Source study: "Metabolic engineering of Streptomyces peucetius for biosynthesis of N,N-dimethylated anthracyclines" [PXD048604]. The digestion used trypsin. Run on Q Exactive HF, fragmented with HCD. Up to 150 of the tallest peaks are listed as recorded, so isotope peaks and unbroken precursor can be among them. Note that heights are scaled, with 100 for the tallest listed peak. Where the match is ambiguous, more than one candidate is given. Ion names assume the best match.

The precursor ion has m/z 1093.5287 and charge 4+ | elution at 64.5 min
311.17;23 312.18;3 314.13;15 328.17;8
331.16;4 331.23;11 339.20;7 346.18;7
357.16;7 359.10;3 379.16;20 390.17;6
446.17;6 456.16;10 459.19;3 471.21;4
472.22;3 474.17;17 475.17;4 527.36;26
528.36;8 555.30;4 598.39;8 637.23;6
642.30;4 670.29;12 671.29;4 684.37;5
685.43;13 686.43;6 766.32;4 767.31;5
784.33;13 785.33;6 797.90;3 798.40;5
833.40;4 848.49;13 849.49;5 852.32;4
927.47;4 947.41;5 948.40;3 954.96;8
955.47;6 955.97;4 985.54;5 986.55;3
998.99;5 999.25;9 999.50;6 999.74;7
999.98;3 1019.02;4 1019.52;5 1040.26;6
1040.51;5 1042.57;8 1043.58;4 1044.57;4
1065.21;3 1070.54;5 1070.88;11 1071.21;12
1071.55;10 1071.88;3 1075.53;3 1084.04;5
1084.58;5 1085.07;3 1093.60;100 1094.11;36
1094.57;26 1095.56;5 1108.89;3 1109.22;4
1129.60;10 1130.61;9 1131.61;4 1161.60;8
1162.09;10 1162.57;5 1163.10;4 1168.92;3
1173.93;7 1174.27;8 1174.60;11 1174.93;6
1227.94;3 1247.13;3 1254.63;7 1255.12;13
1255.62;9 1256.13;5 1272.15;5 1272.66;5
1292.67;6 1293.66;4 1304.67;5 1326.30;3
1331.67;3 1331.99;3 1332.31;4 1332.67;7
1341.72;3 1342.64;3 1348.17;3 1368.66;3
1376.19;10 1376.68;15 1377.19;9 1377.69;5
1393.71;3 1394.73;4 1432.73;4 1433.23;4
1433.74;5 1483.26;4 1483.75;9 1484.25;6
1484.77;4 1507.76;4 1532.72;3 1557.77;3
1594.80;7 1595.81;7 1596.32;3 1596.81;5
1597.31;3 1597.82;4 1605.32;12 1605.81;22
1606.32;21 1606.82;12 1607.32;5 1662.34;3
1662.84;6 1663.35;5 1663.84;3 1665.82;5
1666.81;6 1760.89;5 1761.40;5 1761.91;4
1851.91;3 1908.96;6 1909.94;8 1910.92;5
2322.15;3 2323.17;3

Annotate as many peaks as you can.
331.23 is y(3), 527.36 is y(5), 598.39 is y(6), 685.43 is y(7), 848.49 is y(8), 985.54 is y(9), 1042.57 is y(10), 1129.60 is y(11), 1292.67 is y(12), 1393.71 is y(13), 1507.76 is y(14), 1594.80 is y(15), 797.90 is y(15) 2+, 1665.82 is y(16), 1851.91 is y(17), 1908.96 is y(18), 954.96 is y(18) 2+, 1019.02 is y(19) 2+, 2322.15 is y(22), 1161.60 is y(22) 2+, 1254.63 is y(23) 2+, 1376.19 is y(26) 2+, 1432.73 is y(27) 2+, 1483.26 is y(28) 2+, 1605.32 is y(30) 2+, 1070.54 is y(30) 3+, 1662.34 is y(31) 2+, 1173.93 is y(33) 3+, 1331.67 is y(37) 3+, 998.99 is y(37) 4+, 379.16 is b(3), 852.32 is b(7), 459.19 is b(4)-NH3, 311.17 is PVN internal, 314.13 is PES internal, 328.17 is PFT-H2O internal, 339.20 is APVA internal, 346.18 is PFT internal, 357.16 is C(cam)PV internal, 390.17 is YPE internal, 471.21 is C(cam)PVN internal, 474.17 is PESC(cam) internal, 555.30 is PVNPF internal, 670.29 is PESC(cam)PV internal, 312.18 is PVN internal isotope, 475.17 is PESC(cam) internal isotope, 528.36 is y(5) isotope, 671.29 is PESC(cam)PV internal isotope, 798.40 is y(15) 2+ isotope, 849.49 is y(8) isotope, 999.25 is y(37) 4+ isotope, 999.50 is y(37) 4+ 2nd isotope, 999.74 is y(37) 4+ 3rd isotope, 1019.52 is y(19) 2+ isotope, 1043.58 is y(10) isotope, 1070.88 is y(30) 3+ isotope, 1071.21 is y(30) 3+ 2nd isotope, 1071.55 is y(30) 3+ 3rd isotope, 1130.61 is y(11) isotope, 1131.61 is y(11) 2nd isotope, 1174.27 is y(33) 3+ isotope, 1174.60 is y(33) 3+ 2nd isotope, 1174.93 is y(33) 3+ 3rd isotope, 1255.12 is y(23) 2+ isotope, 1255.62 is y(23) 2+ 2nd isotope, 1256.13 is y(23) 2+ 3rd isotope, 1293.66 is y(12) isotope, 1376.68 is y(26) 2+ isotope, 1377.19 is y(26) 2+ 2nd isotope, 1377.69 is y(26) 2+ 3rd isotope, 1433.23 is y(27) 2+ isotope, 1433.74 is y(27) 2+ 2nd isotope, 1483.75 is y(28) 2+ isotope, 1484.25 is y(28) 2+ 2nd isotope, 1595.81 is y(15) isotope, 1596.81 is y(15) 2nd isotope, 1597.82 is y(15) 3rd isotope, 1605.81 is y(30) 2+ isotope, 1606.32 is y(30) 2+ 2nd isotope, 1606.82 is y(30) 2+ 3rd isotope, 1662.84 is y(31) 2+ isotope, 1663.35 is y(31) 2+ 2nd isotope, 1663.84 is y(31) 2+ 3rd isotope

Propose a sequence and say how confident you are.
1. SQYPESC(cam)PVNPFTLGSVWGVEKGWASNTYSGHYSAPVALK | 0.99